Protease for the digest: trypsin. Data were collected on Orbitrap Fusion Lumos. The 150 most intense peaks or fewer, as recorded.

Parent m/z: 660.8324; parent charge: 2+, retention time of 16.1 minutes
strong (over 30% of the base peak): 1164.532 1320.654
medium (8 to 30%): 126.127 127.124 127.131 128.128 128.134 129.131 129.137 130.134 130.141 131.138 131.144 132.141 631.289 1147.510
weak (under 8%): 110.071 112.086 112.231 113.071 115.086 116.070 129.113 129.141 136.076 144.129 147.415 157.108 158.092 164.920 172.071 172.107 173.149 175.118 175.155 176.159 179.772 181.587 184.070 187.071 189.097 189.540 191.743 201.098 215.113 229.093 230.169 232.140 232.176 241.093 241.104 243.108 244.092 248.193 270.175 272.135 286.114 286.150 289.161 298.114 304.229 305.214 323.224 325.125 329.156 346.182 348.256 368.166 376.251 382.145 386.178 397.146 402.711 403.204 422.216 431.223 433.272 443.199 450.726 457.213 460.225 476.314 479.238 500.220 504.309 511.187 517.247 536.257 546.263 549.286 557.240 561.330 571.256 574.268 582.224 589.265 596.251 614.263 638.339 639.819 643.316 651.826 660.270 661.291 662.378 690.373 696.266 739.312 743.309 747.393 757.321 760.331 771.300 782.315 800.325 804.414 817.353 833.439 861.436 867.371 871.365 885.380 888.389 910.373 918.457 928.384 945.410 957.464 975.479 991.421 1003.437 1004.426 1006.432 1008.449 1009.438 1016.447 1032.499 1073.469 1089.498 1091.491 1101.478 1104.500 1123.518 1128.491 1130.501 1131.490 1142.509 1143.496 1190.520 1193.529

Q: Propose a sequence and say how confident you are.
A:
  (tmtpro)-AGAGEGGGGGGGGR 0.99

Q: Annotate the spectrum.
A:
imm R-NH3 112.09
tag reporter 126.13
tag reporter 127.12
tag reporter 127.13
tag reporter 128.13
tag reporter 128.13
imm R 129.11
tag reporter 129.13
tag reporter 129.14
tag reporter 129.14
tag reporter 130.13
tag reporter 130.14
tag reporter 131.14
tag reporter 131.14
tag reporter 132.14
y1-H2O 157.11
y1-NH3 158.09
y1 175.12
y2-NH3 215.11
y2 232.14
y3-NH3 272.14
y3 289.16
intact tag 305.21
y4-NH3 329.16
y4 346.18
a1 348.26
b1 376.25
y5-NH3 386.18
y5 403.20
b2 433.27
y6-NH3 443.20
y6 460.23
a3 476.31
y7-NH3 500.22
b3 504.31
y7 517.25
y8-NH3 557.24
b4 561.33
y8 574.27
y9-NH3 614.26
y9 631.29
p-H2O^2 651.83
a5 662.38
b5 690.37
y10-NH3 743.31
b6 747.39
y10 760.33
y11-NH3 800.33
b7 804.41
y11 817.35
a8 833.44
b8 861.44
y12-NH3 871.37
y12 888.39
b9 918.46
y13-NH3 928.38
y13 945.41
b10-H2O 957.46
b10 975.48
b11 1032.50
p 1320.65

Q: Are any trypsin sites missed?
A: Zero.

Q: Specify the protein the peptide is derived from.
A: Inactive phospholipase C-like protein 2 (Plcl2, Q8K394), residues 29 to 42.

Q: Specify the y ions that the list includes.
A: y1, y2, y3, y4, y5, y6, y7, y8, y9, y10, y11, y12 and y13.